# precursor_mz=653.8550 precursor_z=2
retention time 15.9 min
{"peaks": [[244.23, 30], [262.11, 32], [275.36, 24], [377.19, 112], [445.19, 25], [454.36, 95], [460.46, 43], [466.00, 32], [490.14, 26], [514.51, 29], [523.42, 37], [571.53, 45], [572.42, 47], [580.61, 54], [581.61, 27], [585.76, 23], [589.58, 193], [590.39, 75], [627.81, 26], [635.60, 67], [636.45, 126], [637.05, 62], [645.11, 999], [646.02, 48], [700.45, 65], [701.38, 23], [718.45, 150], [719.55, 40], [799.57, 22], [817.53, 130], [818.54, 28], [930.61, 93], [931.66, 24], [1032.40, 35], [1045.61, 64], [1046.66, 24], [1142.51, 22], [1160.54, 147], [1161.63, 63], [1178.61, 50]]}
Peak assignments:
| m/z | ion |
|---|---|
| 275.36 | y2 +KK |
| 460.46 | y4 +GK |
| 817.53 | y7 +VEE |
| 930.61 | y8 +L |
| 466.00 | y8²⁺ |
| 1045.61 | y9 +D |
| 523.42 | y9²⁺ |
| 262.11 | b2 +FN |
| 377.19 | b3 +D |
| 490.14 | b4 +L |
| 1032.40 | b9 |
| 1160.54 | b10 +K |
| 799.57 | y7-H2O |
| 244.23 | b2-H2O |
| 589.58 | y5 or b5 |
| 718.45 | y6 or b6 |
| 645.11 | prec-H2O²⁺ |
| 818.54 | y7 iso1 |
| 931.66 | y8 iso1 |
| 1046.66 | y9 iso1 |
| 1161.63 | b10 iso1 |
Ranked matches:
1) FNDLVEEGKKK: 99%
Mods: none
Mass error: +2.0 ppm
Explained intensity: 71%
Cleavages seen: 6 of 10
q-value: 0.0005
Order not fixed by the main ion series: F1-N2, V5-E7, G8-K9

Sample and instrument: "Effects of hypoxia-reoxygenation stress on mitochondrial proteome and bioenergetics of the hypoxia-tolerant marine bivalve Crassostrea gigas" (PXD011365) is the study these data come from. The biological source of the sample is Magallana gigas. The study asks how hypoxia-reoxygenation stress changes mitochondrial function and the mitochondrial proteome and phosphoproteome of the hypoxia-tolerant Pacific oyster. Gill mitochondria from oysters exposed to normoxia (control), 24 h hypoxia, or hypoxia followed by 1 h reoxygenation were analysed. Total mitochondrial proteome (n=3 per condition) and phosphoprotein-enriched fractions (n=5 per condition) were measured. Recorded for this sample: material: gill mitochondria. Digest: trypsin. The technique used to fragment the peptides was CID. Expect fragment mass errors of up to 0.5 m/z.